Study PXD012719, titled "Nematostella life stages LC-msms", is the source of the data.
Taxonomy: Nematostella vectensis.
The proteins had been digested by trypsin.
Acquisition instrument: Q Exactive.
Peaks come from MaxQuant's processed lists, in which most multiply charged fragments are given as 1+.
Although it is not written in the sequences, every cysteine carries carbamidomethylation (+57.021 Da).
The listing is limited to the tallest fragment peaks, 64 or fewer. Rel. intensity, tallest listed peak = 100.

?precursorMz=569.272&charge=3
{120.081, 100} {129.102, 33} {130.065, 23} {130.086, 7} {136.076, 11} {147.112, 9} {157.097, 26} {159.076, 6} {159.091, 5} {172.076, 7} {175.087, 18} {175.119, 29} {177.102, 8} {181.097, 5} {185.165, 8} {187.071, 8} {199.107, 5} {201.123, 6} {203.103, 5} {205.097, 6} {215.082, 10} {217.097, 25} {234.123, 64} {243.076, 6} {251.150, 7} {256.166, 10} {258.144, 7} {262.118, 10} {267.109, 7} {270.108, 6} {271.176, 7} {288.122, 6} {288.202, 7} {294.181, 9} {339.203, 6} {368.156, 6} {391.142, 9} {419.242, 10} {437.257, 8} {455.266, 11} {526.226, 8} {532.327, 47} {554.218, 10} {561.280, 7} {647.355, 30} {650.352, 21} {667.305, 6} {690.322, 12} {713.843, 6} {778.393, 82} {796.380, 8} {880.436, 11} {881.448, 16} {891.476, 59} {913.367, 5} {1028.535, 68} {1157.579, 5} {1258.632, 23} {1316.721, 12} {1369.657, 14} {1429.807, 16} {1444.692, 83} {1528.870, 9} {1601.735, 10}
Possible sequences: {"NFGETEHLMDLMLR": "99%"}
Modifications: none; Chemical formula: C73H116N20O23S2; Theoretical neutral mass: 1704.7964 Da; Backbone bonds with an ion: 12 of 13; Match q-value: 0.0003; Residues the ladder does not order: G3-E4
Annotated peaks: {"y1": 175.119, "y2": 288.202, "y3": 419.242, "y4": 532.327, "y5": 647.355, "y6": 778.393, "y7": 891.476, "y8": 1028.535, "y9": 1157.579, "y10": 1258.632, "y12": 1444.692, "y13(2+)": 796.380, "b2": 262.118, "y2-17": 271.176, "y11-18": 1369.657, "y12-18(2+)": 713.843, "a2": 234.123, "int(GE-28)": 159.076, "int(FG-28)": 177.102, "int(GE)": 187.071, "int(FG)": 205.097, "int(HL)": 251.150, "int(EH)": 267.109, "int(TEH)": 368.156, "immonium F": 120.081}